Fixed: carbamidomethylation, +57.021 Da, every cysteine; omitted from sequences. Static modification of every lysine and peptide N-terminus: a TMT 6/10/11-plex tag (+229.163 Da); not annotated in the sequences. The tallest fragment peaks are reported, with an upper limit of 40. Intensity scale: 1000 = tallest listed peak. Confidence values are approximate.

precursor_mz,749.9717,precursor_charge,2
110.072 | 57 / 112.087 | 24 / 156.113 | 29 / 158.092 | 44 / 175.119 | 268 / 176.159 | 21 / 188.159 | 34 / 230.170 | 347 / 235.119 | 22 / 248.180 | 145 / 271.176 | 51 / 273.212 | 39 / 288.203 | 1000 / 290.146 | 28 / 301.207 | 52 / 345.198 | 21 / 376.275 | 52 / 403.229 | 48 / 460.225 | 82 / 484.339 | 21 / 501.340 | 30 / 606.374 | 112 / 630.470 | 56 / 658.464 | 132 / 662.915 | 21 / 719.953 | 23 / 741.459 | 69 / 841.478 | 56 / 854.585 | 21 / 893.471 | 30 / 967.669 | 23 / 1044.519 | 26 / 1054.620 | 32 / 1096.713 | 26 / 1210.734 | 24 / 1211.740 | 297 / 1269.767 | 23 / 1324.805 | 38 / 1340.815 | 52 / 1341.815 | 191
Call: AKPVLEDLR
Assignment confidence: very strong
Elemental formula: C62[13C]8H121N15[15N]2O18 | Error: +0.3 ppm | Explained intensity: 74% | Cleavages seen: 7 of 8 | Source protein: Apolipoprotein A-I (APOA1, P15497) | Protein positions: 229-237 | Taxon: Bos taurus | Observed mass: 1497.929 Da | Stretches of unproven order: P3-V4
Annotation: 175.119 -> y1, 288.203 -> y2, 403.229 -> y3, 841.478 -> y7, 301.207 -> b1, 658.464 -> b2, 854.585 -> b4, 967.669 -> b5, 484.339 -> b5^2+, 1096.713 -> b6, 1211.740 -> b7, 606.374 -> b7^2+, 662.915 -> b8^2+, 158.092 -> y1-NH3, 271.176 -> y2-NH3, 273.212 -> a1, 630.470 -> a2, 741.459 -> parent-NH3^2+, 112.087 -> immonium R-NH3, 230.170 -> whole tag

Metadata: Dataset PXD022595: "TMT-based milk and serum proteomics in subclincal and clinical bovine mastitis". This sample is of Bos taurus origin. The sample: material: serum. The peptides result from digestion with trypsin. Acquired on Q Exactive.